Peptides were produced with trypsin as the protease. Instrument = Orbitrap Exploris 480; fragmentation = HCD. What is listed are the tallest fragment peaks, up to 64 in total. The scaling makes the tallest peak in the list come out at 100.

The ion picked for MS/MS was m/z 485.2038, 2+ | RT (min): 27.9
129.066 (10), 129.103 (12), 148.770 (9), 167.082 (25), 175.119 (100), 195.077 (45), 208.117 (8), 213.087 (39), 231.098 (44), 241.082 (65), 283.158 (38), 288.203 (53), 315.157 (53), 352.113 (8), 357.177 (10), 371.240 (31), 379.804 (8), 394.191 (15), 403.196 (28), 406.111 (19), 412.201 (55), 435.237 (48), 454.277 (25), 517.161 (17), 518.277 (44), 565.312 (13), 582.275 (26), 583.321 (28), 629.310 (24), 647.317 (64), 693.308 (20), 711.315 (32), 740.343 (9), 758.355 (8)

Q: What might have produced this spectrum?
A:
1. EEEM[+15.9949]M[+15.9949]IR, probability 0.99

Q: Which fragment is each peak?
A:
175.119: y1
231.098: a2
241.082: b2-H2O
288.203: y2
371.240: y3-CH4SO
435.237: y3
517.161: b4-H2O
518.277: y4-CH4SO
582.275: y4
647.317: y5-CH4SO
693.308: y5-H2O
711.315: y5

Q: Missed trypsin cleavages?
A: There are none.

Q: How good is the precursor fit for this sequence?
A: The calculated m/z is 485.2044, so the error is -1.3 ppm.

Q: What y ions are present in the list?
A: y1, y2, y3, y4 and y5.

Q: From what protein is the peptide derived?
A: Splicing factor, proline- and glutamine-rich (SFPQ, P23246), residues 575 to 581.